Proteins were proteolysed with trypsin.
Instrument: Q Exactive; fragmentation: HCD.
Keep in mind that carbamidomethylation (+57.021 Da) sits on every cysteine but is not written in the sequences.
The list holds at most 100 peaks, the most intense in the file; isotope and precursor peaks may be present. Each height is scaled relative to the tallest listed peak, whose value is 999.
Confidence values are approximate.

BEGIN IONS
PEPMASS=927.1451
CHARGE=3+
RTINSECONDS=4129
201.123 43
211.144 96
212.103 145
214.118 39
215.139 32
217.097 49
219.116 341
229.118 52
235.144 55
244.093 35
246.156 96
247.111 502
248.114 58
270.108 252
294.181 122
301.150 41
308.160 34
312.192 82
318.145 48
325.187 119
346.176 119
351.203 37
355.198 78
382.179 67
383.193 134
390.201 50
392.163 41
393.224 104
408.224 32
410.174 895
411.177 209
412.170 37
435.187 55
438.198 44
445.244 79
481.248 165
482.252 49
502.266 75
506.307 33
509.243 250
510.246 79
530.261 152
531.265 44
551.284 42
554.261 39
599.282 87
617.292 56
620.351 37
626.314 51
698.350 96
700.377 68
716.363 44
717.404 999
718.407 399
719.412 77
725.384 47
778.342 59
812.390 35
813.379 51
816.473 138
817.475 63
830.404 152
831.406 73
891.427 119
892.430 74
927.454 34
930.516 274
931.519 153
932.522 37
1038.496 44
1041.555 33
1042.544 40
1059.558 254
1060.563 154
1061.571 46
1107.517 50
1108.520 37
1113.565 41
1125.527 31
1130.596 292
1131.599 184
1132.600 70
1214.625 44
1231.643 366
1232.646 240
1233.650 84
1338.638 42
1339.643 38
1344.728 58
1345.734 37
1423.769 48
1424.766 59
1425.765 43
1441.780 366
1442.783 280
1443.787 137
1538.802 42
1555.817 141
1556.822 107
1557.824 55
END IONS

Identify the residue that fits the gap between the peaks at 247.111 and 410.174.
That is a gap of 163.063, so it matches tyrosine (Y) (residue mass 163.063).

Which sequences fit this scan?
M[+15.9949]VYVPGDLFSVNPLTAENVPNLFAR (confident, 99%)

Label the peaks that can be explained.
201.123 int. DL-CO; 211.144 int. PL; 212.103 int. NP; 214.118 int. VN; 215.139 int. LT; 219.116 a_2; 229.118 int. DL; 244.093 int. EN; 246.156 y_2; 247.111 b_2; 248.114 b_2 iso1; 270.108 int. PGD; 294.181 int. PLT-H2O; 301.150 int. SVN; 312.192 int. PLT; 325.187 int. NPL; 346.176 b_3-CH4SO; 382.179 a_3; 383.193 int. PGDL; 392.163 b_3-H2O; 393.224 y_3; 410.174 b_3; 411.177 b_3 iso1; 445.244 b_4-CH4SO; 481.248 a_4; 482.252 a_4 iso1; 506.307 y_4; 509.243 b_4; 510.246 b_4 iso1; 530.261 int. PGDLF; 531.265 int. PGDLF iso1; 617.292 int. PGDLFS; 620.351 y_5; 626.314 int. PLTAEN; 700.377 y_6-NH3; 717.404 y_6; 718.407 y_6 iso1; 719.412 y_6 iso2; 778.342 b_7; 816.473 y_7; 817.475 y_7 iso1; 891.427 b_8; 892.430 b_8 iso1; 930.516 y_8; 931.519 y_8 iso1; 932.522 y_8 iso2; 1038.496 b_9; 1041.555 y_9-H2O; 1059.558 y_9; 1060.563 y_9 iso1; 1061.571 y_9 iso2; 1107.517 b_10-H2O; 1108.520 b_10-H2O iso1; 1113.565 y_10-NH3; 1125.527 b_10; 1130.596 y_10; 1131.599 y_10 iso1; 1132.600 y_10 iso2; 1214.625 y_11-NH3; 1231.643 y_11; 1232.646 y_11 iso1; 1233.650 y_11 iso2; 1338.638 b_12; 1339.643 b_12 iso1; 1344.728 y_12; 1345.734 y_12 iso1; 1423.769 y_13-H2O; 1424.766 y_13-H2O iso1; 1425.765 y_13-H2O iso2; 1441.780 y_13; 1442.783 y_13 iso1; 1443.787 y_13 iso2; 1538.802 y_14-NH3; 1555.817 y_14; 1556.822 y_14 iso1; 1557.824 y_14 iso2